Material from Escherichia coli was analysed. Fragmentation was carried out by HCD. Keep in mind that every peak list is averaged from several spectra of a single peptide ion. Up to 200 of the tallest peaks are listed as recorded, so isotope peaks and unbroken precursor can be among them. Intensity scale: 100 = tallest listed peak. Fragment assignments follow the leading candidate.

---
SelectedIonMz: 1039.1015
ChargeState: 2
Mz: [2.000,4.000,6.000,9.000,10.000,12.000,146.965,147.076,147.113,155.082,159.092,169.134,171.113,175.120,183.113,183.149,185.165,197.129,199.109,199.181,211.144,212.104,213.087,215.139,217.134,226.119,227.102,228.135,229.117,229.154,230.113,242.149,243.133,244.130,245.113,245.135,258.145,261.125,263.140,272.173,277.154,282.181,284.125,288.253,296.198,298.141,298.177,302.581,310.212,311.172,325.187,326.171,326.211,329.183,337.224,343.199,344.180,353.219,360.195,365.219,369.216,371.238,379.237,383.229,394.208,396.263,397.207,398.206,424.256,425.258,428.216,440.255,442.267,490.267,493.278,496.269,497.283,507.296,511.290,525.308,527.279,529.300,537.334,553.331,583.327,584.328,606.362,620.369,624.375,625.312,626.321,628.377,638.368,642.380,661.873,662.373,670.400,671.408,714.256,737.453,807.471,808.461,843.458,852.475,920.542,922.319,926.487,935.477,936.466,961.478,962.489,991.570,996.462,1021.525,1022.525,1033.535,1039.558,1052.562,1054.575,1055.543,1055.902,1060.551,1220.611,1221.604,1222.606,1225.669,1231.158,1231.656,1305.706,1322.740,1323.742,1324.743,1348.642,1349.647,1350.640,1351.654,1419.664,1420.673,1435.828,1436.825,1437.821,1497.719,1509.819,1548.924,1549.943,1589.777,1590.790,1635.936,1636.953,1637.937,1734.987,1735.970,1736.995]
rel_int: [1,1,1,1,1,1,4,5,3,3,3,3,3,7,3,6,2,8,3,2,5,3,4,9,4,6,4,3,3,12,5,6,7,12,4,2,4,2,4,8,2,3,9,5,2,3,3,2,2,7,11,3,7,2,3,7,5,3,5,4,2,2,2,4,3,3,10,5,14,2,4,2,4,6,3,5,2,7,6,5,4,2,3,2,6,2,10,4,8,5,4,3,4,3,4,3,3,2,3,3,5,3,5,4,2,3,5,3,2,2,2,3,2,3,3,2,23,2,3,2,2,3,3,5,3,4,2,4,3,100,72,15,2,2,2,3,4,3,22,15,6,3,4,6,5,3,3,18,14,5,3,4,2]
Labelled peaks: y1 = 175.12, y2 = 272.17, y3 = 371.24, y5 = 670.40, y6 = 807.47, y7 = 920.54, y8 = 991.57, y10 = 1225.67, y11 = 1322.74, y11++ = 661.87, y12 = 1435.83, y13 = 1548.92, y14 = 1635.94, y15 = 1734.99, b3 = 242.15, b4 = 343.20, b5 = 442.27, b6 = 529.30, b7 = 642.38, y11-NH3 = 1305.71, b4-H2O = 325.19, b5-H2O = 424.26, b6-H2O = 511.29, b7-H2O = 624.38, b8-H2O = 737.45, VP-CO internal = 169.13, LP-CO internal = 183.15, VP internal = 197.13, LP internal = 211.14, LT internal = 215.14, LPS internal = 298.18, LVP internal = 310.21, Imm-W = 159.09, b5-H2O 13C = 425.26, y11++ 13C = 662.37, y5 13C = 671.41, y6 13C = 808.46, y11 13C = 1323.74, y11 13C2 = 1324.74, y12 13C = 1436.83, y12 13C2 = 1437.82, y13 13C = 1549.94, y14 13C = 1636.95, y14 13C2 = 1637.94, y15 13C = 1735.97, y15 13C2 = 1737.00
Best hit: GALTVSLLPSFAIHWLVPR
Posterior probability: 0.99
Close rivals: none
Elemental formula: C100H157N25O23
Theoretical neutral mass: 2076.1884 Da
Bonds covered: 14 of 18
Residues the ladder does not order: G1-L3, S10-F11, W15-L16